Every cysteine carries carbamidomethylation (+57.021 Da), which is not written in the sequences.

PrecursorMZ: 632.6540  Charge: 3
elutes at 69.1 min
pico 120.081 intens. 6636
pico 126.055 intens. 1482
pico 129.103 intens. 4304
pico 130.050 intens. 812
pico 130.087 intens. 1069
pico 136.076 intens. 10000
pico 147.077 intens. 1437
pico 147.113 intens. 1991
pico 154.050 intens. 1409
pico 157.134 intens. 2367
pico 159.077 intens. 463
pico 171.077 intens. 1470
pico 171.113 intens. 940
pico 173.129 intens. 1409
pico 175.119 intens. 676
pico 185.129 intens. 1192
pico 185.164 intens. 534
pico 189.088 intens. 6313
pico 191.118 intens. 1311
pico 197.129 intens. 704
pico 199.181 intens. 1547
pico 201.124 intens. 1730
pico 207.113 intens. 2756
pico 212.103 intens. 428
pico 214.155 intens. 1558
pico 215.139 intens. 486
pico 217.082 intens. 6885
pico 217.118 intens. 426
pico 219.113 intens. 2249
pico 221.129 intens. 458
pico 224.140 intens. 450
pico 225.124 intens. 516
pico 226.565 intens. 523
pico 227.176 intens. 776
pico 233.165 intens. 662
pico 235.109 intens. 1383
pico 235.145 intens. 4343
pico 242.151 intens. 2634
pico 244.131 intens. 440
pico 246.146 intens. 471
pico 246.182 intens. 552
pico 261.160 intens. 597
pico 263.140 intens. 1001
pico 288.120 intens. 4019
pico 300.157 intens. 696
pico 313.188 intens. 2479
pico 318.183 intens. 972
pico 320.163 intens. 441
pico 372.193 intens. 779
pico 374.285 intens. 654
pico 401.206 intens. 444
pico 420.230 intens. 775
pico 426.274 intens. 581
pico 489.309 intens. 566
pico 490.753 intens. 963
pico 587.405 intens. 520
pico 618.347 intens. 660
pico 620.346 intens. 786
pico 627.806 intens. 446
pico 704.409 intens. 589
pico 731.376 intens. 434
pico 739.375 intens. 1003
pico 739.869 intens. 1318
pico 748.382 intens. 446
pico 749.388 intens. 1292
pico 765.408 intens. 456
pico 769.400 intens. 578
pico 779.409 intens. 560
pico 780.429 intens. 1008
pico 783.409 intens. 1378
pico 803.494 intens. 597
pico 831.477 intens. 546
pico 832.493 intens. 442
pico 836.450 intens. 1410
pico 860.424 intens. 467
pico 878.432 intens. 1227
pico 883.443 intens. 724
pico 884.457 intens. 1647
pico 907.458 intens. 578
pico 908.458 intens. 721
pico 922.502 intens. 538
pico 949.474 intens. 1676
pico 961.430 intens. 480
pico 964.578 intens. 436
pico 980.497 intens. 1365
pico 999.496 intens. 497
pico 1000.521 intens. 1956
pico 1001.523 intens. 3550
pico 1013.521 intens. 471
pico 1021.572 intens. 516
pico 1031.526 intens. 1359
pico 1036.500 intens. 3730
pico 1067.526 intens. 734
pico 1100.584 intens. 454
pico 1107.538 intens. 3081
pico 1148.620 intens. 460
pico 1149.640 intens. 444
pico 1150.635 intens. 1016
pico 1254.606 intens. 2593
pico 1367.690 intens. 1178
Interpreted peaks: 147.11 y1 +K; 246.18 y2 +V; 489.31 y4 +DK; 618.35 y5 +E; 749.39 y6 +M; 878.43 y7 +E; 949.47 y8 +A; 1036.50 y9 +S; 1107.54 y10 +A; 1254.61 y11 +F; 627.81 y11^2; 1367.69 y12 +L; 748.38 y13^2 +Q; 217.08 b2 +SE; 288.12 b3 +A; 401.21 b4 +I; 129.10 y1-H2O; 130.09 y1-NH3; 731.38 y6-H2O; 860.42 y7-H2O; 739.38 y13-H2O^2; 739.87 y13-NH3^2; 1000.52 b10-H2O; 189.09 a2; 313.19 int AIQ; 426.27 int AIQL; 120.08 imm. F
Possible identities:
- SEAIQLFASAEMEDKVK (0.99)
Mods: none
Calculated monoisotopic mass: 1894.9346 Da
Precursor error: +2.9 ppm
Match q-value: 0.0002
Protein: Uridine kinase (Ferpe_0373, H9UAH0)
Taxon: Fervidobacterium pennivorans
Residues whose order the peaks leave open: S1-E2, D14-K15

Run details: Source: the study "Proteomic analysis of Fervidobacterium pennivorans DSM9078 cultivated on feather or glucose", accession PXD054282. Organism: Fervidobacterium pennivorans DSM 9078. Digest: trypsin. Note that the instrument was Orbitrap Exploris 480.